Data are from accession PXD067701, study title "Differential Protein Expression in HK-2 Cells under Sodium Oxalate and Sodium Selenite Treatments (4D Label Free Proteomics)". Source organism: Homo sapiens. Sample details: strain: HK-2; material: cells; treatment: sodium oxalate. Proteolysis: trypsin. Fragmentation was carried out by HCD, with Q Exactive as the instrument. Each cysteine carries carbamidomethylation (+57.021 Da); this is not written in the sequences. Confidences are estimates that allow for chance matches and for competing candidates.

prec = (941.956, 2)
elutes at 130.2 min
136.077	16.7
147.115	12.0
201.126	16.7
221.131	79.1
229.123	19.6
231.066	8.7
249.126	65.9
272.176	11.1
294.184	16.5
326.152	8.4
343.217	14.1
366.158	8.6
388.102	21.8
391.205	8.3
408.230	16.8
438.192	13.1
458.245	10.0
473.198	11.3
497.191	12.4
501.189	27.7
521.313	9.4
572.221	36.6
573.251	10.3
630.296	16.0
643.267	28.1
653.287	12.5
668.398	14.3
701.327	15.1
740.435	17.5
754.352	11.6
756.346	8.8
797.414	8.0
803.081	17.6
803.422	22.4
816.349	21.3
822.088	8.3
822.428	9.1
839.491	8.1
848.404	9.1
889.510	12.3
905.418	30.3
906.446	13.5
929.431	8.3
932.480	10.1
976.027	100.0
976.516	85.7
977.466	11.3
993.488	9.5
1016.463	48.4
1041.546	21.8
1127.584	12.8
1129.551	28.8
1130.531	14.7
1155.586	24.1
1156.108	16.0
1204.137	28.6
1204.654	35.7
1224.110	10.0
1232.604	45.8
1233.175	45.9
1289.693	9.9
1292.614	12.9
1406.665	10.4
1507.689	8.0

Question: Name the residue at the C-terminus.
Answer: Lysine (K)

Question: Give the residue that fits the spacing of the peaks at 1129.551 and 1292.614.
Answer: The residue mass of tyrosine (Y) is 163.063, which matches the gap of 163.063.

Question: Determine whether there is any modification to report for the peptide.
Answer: No modifications to list.

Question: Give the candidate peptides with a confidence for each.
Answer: DLFTNYISLYNTCMK
Match probability: 99%

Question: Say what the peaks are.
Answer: {"y8": 1016.463, "y9": 1129.551, "y6": 816.349, "b2": 229.123, "imm Y": 136.077, "a2": 201.126, "y3": 438.192, "y10": 1292.614, "y5": 653.287, "y1": 147.115, "b6": 754.352, "y11": 1406.665, "y7": 929.431, "y12": 1507.689}

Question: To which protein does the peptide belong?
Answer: ER lumen protein-retaining receptor 1 (KDELR1, P24390), residues 50 to 64.

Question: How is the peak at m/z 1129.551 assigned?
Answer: m/z 1129.551: y9, the last 9 residues (ISLYNTCMK), charge 1+.

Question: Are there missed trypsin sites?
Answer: No missed cleavages.